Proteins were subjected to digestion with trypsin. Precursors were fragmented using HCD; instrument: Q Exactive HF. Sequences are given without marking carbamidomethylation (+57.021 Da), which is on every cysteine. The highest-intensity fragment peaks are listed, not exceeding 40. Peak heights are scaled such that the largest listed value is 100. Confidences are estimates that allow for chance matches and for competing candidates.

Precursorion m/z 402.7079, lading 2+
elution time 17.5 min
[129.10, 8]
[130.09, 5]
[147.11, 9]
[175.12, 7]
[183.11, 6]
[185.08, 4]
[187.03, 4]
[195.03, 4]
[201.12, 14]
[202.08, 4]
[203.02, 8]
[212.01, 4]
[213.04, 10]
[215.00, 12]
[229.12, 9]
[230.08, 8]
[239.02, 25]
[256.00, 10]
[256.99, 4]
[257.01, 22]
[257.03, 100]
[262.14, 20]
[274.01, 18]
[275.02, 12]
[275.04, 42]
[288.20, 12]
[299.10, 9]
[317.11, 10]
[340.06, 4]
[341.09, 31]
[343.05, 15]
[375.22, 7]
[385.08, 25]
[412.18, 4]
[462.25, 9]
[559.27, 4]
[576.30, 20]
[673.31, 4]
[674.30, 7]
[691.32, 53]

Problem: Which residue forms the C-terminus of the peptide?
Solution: That is lysine (K).

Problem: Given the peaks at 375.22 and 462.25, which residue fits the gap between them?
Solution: The spacing of 87.03 matches serine (S), whose residue mass is 87.03.

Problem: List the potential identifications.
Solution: IDNSLDK (confidence 0.95)

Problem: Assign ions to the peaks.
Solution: y6 691.32, y5 576.30, y2 262.14, a2 201.12, int DNS 317.11, b2 229.12, int DNS-H2O 299.10, y1 147.11, y4 462.25, y1-H2O 129.10, y3 375.22, y6-NH3 674.30, y1-NH3 130.09, y6-H2O 673.31, b4-H2O 412.18, y5-NH3 559.27

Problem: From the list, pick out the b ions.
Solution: b2.

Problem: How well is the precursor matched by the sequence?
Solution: By calculation the m/z is 402.7085, which means an error of -1.6 ppm.

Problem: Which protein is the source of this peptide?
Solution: Activin receptor type-1 (ACVR1, Q04771), residues 498 to 504; number of other genes with the same peptide: 1.

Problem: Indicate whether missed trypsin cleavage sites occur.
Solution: No site was missed.